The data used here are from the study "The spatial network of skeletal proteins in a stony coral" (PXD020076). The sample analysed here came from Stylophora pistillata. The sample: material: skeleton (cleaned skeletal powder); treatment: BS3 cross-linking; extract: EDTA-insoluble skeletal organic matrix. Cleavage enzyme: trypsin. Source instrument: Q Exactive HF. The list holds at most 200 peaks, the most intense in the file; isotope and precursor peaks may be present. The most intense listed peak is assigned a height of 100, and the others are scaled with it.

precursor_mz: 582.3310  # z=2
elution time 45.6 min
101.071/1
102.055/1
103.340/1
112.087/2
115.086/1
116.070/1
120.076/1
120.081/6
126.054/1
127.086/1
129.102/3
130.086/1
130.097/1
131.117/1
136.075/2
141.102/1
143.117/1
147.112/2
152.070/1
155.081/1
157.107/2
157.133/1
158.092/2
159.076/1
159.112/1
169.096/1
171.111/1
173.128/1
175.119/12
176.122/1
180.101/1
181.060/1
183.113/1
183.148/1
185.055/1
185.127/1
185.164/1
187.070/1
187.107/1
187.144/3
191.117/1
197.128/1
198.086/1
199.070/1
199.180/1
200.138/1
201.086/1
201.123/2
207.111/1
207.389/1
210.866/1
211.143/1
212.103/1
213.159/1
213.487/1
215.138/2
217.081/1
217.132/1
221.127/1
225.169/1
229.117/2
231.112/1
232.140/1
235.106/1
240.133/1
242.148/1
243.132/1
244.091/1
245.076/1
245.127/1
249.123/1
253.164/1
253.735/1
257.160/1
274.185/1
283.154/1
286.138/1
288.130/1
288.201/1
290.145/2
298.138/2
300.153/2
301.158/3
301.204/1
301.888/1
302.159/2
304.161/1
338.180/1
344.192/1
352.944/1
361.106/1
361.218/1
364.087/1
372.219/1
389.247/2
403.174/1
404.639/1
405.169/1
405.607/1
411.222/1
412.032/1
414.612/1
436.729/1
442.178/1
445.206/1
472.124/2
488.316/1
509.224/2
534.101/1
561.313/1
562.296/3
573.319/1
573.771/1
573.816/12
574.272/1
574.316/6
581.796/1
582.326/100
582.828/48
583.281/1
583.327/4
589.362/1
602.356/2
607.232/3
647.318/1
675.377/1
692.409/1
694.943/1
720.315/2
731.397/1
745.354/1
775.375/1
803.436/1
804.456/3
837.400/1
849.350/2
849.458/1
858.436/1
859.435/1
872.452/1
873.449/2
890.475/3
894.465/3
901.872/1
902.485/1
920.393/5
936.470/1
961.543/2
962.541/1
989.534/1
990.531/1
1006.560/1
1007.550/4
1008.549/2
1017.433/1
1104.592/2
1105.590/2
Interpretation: RIYELQSVR
Confidence in the match: 99%
Formula: C51H86N16O15; Monoisotopic mass: 1162.6459 Da; Explained intensity: 63%; Bonds covered: 8 of 8; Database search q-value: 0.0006; Measured neutral mass: 1162.647 Da; Residues whose order the peaks leave open: none
Fragment annotation: 101.07 is imm(Q) | 102.06 is imm(E) | 112.09 is imm(R-NH3) | 136.08 is imm(Y) | 157.11 is y_1-H2O | 158.09 is y_1-NH3 | 175.12 is y_1 | 176.12 is y_1 iso1 | 253.16 is b_2-NH3 | 257.16 is y_2-NH3 | 274.19 is y_2 | 344.19 is y_3-NH3 | 361.22 is y_3 | 436.73 is b_7-H2O²⁺ | 562.30 is b_4 | 573.32 is parent-H2O²⁺ | 573.82 is parent-NH3²⁺ | 574.32 is parent-NH3²⁺ iso1 | 582.33 is parent²⁺ | 582.83 is parent²⁺ iso1 | 583.33 is parent²⁺ iso2 | 602.36 is y_5 | 675.38 is b_5 | 731.40 is y_6 | 803.44 is b_6 | 872.45 is b_7-H2O | 873.45 is b_7-NH3 | 890.48 is b_7 | 894.47 is y_7 | 961.54 is a_8 | 962.54 is a_8 iso1 | 989.53 is b_8 | 990.53 is b_8 iso1 | 1007.55 is y_8 | 1008.55 is y_8 iso1